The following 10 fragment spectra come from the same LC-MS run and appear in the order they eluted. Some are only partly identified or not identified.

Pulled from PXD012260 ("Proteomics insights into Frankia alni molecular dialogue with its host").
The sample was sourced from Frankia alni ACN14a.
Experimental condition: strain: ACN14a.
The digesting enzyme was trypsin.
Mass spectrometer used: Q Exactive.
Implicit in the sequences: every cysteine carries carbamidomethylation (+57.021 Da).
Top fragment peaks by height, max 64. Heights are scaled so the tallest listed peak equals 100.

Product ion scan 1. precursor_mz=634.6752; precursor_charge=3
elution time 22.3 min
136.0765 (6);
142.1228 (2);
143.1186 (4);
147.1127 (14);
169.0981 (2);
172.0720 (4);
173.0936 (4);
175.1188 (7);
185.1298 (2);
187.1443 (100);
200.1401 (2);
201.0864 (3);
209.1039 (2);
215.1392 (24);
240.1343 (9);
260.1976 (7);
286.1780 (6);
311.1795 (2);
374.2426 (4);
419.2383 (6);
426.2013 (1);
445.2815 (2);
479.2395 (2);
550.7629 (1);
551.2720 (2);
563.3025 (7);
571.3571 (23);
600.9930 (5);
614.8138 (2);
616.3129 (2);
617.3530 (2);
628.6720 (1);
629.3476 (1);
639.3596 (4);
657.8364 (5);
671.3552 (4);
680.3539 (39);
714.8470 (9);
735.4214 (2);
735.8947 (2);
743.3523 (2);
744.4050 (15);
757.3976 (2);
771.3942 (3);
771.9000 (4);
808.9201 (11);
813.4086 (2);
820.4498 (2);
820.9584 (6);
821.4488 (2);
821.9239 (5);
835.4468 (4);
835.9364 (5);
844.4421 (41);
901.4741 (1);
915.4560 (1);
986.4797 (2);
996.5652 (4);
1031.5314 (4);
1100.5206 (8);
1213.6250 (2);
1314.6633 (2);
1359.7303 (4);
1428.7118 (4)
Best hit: TIAEKPGRW[+15.9949]TETAANIK
Confidence: tentative
Alternative assignments: TIAEKP[+15.9949]GRWTETAANIK [doubtful]
Same sequence; the site is what is uncertain.
Neutral mass: 1901.004 Da
Labelled peaks, taking the likeliest candidate: 147.11: y1, 260.20: y2, 374.24: y3, 445.28: y4, 617.35: y6, 680.35: y12++, 744.41: y13++, 808.92: y14++, 844.44: y15++, 600.99: y16+++, 215.14: b2, 286.18: b3, 821.92: b15++, 1031.53: y9-H2O, 671.36: y12-H2O++, 735.89: y13-NH3++, 835.45: y15-H2O++, 835.94: y15-NH3++, 813.41: b15-NH3++, 187.14: a2, 628.67: precursor-H2O+++, 173.09: int. TA, 185.13: int. IA, 201.09: int. AE, 743.35: int. PGRW[+15.9949]TE

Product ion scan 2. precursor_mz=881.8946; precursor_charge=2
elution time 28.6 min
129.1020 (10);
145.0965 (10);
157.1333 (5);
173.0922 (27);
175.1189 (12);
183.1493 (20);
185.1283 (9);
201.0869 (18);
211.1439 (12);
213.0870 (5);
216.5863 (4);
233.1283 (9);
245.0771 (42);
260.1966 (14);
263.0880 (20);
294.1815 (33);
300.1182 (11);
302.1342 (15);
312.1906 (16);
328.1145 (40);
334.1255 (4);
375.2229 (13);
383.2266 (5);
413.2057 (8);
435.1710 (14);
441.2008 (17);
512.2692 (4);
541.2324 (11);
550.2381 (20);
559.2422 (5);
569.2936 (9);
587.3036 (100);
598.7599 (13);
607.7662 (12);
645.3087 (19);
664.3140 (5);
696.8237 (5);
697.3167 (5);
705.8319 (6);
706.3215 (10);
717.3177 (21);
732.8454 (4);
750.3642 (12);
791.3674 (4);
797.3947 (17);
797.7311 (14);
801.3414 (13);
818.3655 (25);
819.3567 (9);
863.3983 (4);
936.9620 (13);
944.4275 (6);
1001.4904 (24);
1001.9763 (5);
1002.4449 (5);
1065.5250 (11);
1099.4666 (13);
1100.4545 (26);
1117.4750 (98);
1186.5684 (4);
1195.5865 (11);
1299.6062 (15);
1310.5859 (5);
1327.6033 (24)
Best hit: QTSREDTPSDPITAED picked at isotope +1
Confidence: confident
Molecular formula: C70H112N20O33; Taxon: Frankia alni; Neutral mass: 1761.775 Da (M+1 peak); Order taken from the database: Q1-D6, P8-S9, E15-D16
Labelled peaks: 263.09: y2, 334.13: y3, 435.17: y4, 645.31: y6, 944.43: y9, 717.32: b6, 818.37: b7, 1002.44: b9, 1117.48: b10, 559.24: b10++, 607.77: b11++, 1327.60: b12, 664.31: b12++, 750.36: b14++, 245.08: y2-H2O, 213.09: b2-NH3, 300.12: b3-NH3, 801.34: b7-NH3, 1099.47: b10-H2O, 1100.45: b10-NH3, 550.24: b10-H2O++, 598.76: b11-H2O++, 1310.59: b12-NH3, 705.83: b13-H2O++, 706.32: b13-NH3++, 145.10: int. TA-CO, 173.09: int. TA, 183.15: int. PI-CO, 201.09: int. AE, 211.14: int. PI, 294.18: int. PIT-H2O, 302.13: int. TAE, 312.19: int. PIT, 383.23: int. PITA, 413.21: int. SDPI, 512.27: int. PITAE

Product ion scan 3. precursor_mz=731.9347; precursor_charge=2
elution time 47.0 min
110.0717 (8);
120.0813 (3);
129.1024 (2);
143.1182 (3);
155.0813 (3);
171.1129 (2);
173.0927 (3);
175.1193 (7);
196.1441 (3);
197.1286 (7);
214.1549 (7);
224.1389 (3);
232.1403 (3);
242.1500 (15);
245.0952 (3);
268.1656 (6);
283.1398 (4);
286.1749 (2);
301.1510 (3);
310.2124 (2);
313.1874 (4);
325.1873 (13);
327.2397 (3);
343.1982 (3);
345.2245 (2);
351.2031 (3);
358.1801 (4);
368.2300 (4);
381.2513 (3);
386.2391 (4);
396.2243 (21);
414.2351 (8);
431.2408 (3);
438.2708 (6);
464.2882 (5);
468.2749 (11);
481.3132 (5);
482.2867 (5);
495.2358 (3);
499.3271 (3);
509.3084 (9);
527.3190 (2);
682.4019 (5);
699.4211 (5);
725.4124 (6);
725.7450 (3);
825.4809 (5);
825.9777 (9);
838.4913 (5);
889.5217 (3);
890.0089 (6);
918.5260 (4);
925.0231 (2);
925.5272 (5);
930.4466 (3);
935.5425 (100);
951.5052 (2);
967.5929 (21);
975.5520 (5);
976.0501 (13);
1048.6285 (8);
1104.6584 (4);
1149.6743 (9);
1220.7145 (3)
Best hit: AGIATLPGVTVHLGR picked at isotope +1
Confidence: confident
Molecular formula: C65H112N20O18; Taxon: Frankia alni; Neutral mass: 1461.855 Da (M+1 peak); Order taken from the database: A1-I3, G8-V9, T10-V11
Labelled peaks: 175.12: y1, 232.14: y2, 345.22: y3, 482.29: y4, 682.40: y6, 838.49: y8, 935.54: y9, 468.27: y9++, 1048.63: y10, 1149.67: y11, 1220.71: y12, 242.15: b3, 313.19: b4, 414.24: b5, 527.32: b6, 224.14: b3-H2O, 396.22: b5-H2O, 509.31: b6-H2O, 214.15: a3, 386.24: a5, 499.33: a6, 143.12: int. GI-CO, 155.08: int. PG, 171.11: int. GI, 173.09: int. AT, 268.17: int. LPG, 286.17: int. IAT, 343.20: int. GIAT, 110.07: imm(H)

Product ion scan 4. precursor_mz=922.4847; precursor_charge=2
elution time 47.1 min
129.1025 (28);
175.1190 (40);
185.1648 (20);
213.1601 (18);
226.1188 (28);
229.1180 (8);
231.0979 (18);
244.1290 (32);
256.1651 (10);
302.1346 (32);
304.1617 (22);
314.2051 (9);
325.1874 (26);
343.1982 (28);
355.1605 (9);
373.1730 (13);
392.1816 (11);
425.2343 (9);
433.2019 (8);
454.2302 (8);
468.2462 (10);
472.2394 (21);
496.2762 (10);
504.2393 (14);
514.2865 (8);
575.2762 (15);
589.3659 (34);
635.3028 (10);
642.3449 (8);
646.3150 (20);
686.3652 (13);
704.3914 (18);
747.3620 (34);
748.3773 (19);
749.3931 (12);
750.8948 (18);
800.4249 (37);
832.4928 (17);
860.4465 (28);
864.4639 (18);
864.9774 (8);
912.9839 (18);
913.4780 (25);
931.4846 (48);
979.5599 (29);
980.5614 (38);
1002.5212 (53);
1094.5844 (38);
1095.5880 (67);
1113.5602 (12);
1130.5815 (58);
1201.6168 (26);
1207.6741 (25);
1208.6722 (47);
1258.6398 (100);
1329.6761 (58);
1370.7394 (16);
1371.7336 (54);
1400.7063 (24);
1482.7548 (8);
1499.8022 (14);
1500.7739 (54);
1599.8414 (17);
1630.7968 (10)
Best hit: LVTEAAGAQAALTAAAEER picked at isotope +1
Confidence: confident
Molecular formula: C77H131N23O29; Taxon: Frankia alni; Neutral mass: 1842.955 Da (M+1 peak); Order taken from the database: L1-V2
Labelled peaks: 175.12: y1, 304.16: y2, 433.20: y3, 504.24: y4, 575.28: y5, 646.32: y6, 747.36: y7, 860.45: y8, 931.48: y9, 1002.52: y10, 1130.58: y11, 1201.62: y12, 1258.64: y13, 1329.68: y14, 1400.71: y15, 1630.80: y17, 213.16: b2, 314.21: b3, 514.29: b5, 642.34: b7, 1113.56: y11-NH3, 425.23: b4-H2O, 496.28: b5-H2O, 185.16: a2, 912.98: precursor-H2O++, 226.12: int. TAA-H2O, 231.10: int. TE, 244.13: int. TAA, 256.17: int. AAL, 302.13: int. TEA, 373.17: int. TEAA, 913.48: precursor-H2O++ M+1

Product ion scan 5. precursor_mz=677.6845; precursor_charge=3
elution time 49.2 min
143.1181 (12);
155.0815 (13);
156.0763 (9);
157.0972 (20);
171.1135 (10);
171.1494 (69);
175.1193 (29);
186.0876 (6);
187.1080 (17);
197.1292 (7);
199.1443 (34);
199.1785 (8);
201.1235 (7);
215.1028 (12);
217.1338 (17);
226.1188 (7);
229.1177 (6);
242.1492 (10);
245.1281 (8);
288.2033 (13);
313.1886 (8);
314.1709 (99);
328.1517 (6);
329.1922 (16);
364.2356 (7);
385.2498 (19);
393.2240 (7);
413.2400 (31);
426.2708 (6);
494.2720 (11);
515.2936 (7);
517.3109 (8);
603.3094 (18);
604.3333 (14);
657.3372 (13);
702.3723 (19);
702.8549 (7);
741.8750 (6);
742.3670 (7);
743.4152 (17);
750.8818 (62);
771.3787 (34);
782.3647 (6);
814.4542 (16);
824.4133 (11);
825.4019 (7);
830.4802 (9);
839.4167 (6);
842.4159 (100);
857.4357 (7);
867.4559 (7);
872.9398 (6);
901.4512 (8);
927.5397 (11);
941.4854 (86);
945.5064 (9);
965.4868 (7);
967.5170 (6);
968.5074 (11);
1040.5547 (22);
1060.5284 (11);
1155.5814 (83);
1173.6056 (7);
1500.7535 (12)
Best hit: VGAGPFPTELDDKVGEELR picked at isotope +2
Confidence: confident
Molecular formula: C89H141N23O31; Taxon: Frankia alni; Neutral mass: 2030.032 Da (M+2 peak); Order taken from the database: P7-E9
Labelled peaks: 175.12: y1, 288.20: y2, 603.31: y5, 702.37: y6, 830.48: y7, 945.51: y8, 1060.53: y9, 1173.61: y10, 1500.75: y13, 750.88: y13++, 824.41: y14++, 872.94: y15++, 901.45: y16++, 965.49: y18++, 157.10: b2, 742.37: b15++, 741.88: y13-H2O++, 186.09: int. GAG, 226.12: int. AGP, 328.15: int. PTE

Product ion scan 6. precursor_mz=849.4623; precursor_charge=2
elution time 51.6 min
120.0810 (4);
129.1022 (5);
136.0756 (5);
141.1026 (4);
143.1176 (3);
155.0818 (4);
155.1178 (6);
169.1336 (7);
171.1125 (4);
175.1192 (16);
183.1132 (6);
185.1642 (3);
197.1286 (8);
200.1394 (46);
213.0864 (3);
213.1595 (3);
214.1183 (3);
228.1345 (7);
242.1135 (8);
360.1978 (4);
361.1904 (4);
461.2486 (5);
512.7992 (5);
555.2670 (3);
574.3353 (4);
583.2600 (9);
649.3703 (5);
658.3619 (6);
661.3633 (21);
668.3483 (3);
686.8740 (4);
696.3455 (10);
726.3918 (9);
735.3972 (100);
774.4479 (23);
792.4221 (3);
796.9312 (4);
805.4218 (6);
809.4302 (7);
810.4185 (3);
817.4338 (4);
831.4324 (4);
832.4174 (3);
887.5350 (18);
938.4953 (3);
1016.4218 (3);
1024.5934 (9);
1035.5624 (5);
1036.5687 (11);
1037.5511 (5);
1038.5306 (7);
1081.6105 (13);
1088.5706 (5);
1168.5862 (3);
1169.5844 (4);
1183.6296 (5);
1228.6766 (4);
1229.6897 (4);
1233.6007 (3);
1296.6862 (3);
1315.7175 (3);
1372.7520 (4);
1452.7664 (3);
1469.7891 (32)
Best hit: NIPGSFGHLISLTANR picked at isotope +1
Confidence: confident
Molecular formula: C75H121N23O22; Taxon: Frankia alni; Neutral mass: 1696.910 Da (M+1 peak); Order taken from the database: N1-I2, A14-N15
Labelled peaks: 175.12: y1, 360.20: y3, 461.25: y4, 574.34: y5, 661.36: y6, 774.45: y7, 887.54: y8, 1024.59: y9, 512.80: y9++, 1081.61: y10, 1228.68: y11, 1315.72: y12, 658.36: y12++, 1372.75: y13, 686.87: y13++, 1469.79: y14, 735.40: y14++, 228.13: b2, 1036.57: b10, 1452.77: y14-NH3, 726.39: y14-H2O++, 200.14: a2, 155.08: int. PG, 242.11: int. PGS, 583.26: int. PGSFGH, 120.08: imm(F), 1229.69: y11 M+1

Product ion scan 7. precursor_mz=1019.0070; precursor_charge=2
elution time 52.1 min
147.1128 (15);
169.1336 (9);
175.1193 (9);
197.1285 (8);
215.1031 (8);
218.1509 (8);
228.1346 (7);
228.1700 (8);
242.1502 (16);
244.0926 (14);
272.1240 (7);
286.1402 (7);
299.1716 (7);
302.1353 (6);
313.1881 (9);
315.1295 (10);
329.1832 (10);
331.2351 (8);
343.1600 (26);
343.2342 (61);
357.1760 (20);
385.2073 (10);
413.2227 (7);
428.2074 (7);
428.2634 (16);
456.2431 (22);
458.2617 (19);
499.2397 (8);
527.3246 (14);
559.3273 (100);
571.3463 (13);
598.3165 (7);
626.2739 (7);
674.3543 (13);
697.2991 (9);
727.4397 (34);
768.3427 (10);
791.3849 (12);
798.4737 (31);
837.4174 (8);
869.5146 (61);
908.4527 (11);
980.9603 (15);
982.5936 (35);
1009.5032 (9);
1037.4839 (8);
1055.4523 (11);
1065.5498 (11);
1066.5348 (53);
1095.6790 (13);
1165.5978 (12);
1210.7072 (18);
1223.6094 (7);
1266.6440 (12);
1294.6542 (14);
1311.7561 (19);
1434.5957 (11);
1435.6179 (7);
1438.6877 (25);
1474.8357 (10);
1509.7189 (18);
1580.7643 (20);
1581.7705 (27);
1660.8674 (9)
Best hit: VDAGIAAGDTVGTAYDPMLAK picked at isotope +1
Confidence: confident
Molecular formula: C88H142N22O31S; Taxon: Frankia alni; Neutral mass: 2035.999 Da (M+1 peak); Order taken from the database: V1-D2, G8-D9, P17-M18
Labelled peaks: 147.11: y1, 218.15: y2, 331.24: y3, 559.33: y5, 674.35: y6, 837.42: y7, 908.45: y8, 1009.50: y9, 1066.53: y10, 1165.60: y11, 1266.64: y12, 1438.69: y14, 1509.72: y15, 1580.76: y16, 215.10: b2, 286.14: b3, 343.16: b4, 456.24: b5, 598.32: b7, 242.15: int. AGI, 244.09: int. DAG, 313.19: int. AGIA, 315.13: int. AAGD, 329.18: int. VGTA, 357.18: int. DAGI, 413.22: int. PMLA, 1581.77: y16 M+1

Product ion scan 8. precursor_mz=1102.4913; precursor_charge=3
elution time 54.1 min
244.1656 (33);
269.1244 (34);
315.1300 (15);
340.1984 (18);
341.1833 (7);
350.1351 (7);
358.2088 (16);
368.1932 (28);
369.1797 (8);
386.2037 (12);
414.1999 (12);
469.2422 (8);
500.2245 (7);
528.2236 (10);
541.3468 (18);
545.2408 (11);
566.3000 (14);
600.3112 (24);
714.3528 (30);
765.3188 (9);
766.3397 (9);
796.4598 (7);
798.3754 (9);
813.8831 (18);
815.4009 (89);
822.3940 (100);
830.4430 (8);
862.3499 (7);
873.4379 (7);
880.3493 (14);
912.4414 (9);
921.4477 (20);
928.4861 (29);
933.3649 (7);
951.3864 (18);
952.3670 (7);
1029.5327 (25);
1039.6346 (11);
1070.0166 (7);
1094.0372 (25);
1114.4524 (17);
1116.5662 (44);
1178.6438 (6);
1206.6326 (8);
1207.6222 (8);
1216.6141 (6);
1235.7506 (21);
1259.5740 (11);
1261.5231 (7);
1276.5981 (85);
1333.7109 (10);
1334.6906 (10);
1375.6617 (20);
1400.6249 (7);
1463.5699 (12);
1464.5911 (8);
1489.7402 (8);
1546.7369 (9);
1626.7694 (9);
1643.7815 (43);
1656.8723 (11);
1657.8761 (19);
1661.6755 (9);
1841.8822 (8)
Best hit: AAGDVMGYDAYFSDPTPGNVCSTITNGGQNPK picked at isotope +1
Confidence: confident
Molecular formula: C140H210N38O51S2; Taxon: Frankia alni; Neutral mass: 3304.452 Da (M+1 peak); Order taken from the database: A1-D4, G7-Y8, S13-D14, P15-T16, G18-N19, G27-Q29, P31-K32
Labelled peaks: 244.17: y2, 358.21: y3, 600.31: y6, 714.35: y7, 815.40: y8, 928.49: y9, 1029.53: y10, 1116.57: y11, 1276.60: y12, 1375.66: y13, 1546.74: y15, 1643.78: y16, 822.39: y16++, 1841.88: y18, 921.45: y18++, 315.13: b4, 414.20: b5, 545.24: b6, 765.32: b8, 880.35: b9, 951.39: b10, 1114.45: b11, 1261.52: b12, 1463.57: b14, 1661.68: b16, 340.20: y3-H2O, 341.18: y3-NH3, 469.24: y4-NH3, 798.38: y8-NH3, 1259.57: y12-NH3, 1626.77: y16-NH3, 813.88: y16-NH3++, 912.44: y18-H2O++, 386.20: a5, 269.12: int. PGN, 350.14: int. YDA, 368.19: int. PGNV, 528.22: int. PGNVC

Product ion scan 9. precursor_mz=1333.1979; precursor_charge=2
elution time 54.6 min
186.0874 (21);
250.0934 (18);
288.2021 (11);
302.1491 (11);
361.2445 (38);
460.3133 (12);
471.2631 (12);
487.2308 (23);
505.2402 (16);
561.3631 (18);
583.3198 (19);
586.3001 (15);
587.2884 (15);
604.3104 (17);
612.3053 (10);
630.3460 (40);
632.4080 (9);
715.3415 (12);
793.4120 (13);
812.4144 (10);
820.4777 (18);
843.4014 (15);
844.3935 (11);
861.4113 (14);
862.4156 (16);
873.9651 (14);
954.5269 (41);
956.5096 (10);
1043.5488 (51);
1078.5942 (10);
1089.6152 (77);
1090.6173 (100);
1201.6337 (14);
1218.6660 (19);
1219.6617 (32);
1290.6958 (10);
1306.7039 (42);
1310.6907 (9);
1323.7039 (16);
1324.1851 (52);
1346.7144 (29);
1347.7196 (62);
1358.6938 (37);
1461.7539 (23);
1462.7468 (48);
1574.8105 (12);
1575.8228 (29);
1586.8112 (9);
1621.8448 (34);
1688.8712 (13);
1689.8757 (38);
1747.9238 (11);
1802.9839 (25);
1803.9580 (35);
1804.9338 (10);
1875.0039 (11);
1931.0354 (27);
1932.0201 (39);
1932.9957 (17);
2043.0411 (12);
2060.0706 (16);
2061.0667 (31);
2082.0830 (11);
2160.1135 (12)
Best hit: GQFTAVEGALNLDGAEPTASTATVTIK picked at isotope +3
Confidence: fairly confident
Molecular formula: C115H188N30O42; Taxon: Frankia alni; Neutral mass: 2664.381 Da (M+3 peak); Order taken from the database: G1-Q2, F3-A5, E7-A9, N11-L12, G14-A15, P17-A19, S20-A22, T25-K27
Labelled peaks: 361.24: y3, 460.31: y4, 561.36: y5, 820.48: y8, 1089.62: y11, 1218.67: y12, 1346.71: y14, 1461.75: y15, 1688.87: y17, 186.09: b2, 505.24: b5, 604.31: b6, 861.41: b9, 1201.63: b12, 956.51: y20-H2O++, 487.23: b5-H2O, 586.30: b6-H2O, 587.29: b6-NH3, 715.34: b7-H2O, 843.40: b9-H2O, 862.42: b9 M+1, 1090.62: y11 M+1, 1219.66: y12 M+1, 1347.72: y14 M+1, 1462.75: y15 M+1, 1689.88: y17 M+1

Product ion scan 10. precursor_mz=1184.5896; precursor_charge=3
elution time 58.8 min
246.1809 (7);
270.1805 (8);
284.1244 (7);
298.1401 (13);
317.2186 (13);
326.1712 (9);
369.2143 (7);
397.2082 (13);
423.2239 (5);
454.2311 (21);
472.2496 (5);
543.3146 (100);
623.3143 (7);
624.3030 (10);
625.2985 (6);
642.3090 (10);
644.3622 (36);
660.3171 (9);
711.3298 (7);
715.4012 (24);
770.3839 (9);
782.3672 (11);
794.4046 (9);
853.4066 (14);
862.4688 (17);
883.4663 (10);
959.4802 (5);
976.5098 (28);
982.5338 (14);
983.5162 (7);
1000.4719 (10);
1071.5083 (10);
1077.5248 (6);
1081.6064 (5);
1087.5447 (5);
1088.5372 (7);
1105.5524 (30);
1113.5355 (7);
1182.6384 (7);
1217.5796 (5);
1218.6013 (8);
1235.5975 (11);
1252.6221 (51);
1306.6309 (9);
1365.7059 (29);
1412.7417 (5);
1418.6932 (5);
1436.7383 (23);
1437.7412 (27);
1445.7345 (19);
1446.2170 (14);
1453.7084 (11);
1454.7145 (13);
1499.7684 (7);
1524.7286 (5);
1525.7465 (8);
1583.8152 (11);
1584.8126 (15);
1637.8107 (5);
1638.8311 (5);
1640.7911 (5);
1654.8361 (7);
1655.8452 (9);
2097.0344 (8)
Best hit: GIVSDSTPVEQPKDPDASAAFALFENFATPEAVK picked at isotope +3
Confidence: fairly confident
Molecular formula: C159H242N38O54; Taxon: Frankia alni; Neutral mass: 3550.747 Da (M+3 peak); Order taken from the database: G1-V3, S4-T7, P8-Q11, P12-D14, P15-A19, P30-E31, V33-K34
Labelled peaks: 246.18: y2, 317.22: y3, 543.31: y5, 644.36: y6, 715.40: y7, 862.47: y8, 976.51: y9, 1105.55: y10, 1252.62: y11, 1365.71: y12, 1436.74: y13, 1583.82: y14, 1654.84: y15, 1218.60: y23++, 270.18: b3, 660.32: b7, 1113.54: b11, 1453.71: b14, 423.22: y8-NH3++, 959.48: y9-NH3, 1087.54: y10-H2O, 1088.54: y10-NH3, 1235.60: y11-NH3, 1637.81: y15-NH3, 454.23: b5-H2O, 642.31: b7-H2O, 284.12: int. PDA, 298.14: int. PEA, 326.17: int. PVE, 397.21: int. PEAV, 624.30: int. PKDPDA, 1437.74: y13 M+1, 1454.71: b14 M+1, 1584.81: y14 M+1, 1655.85: y15 M+1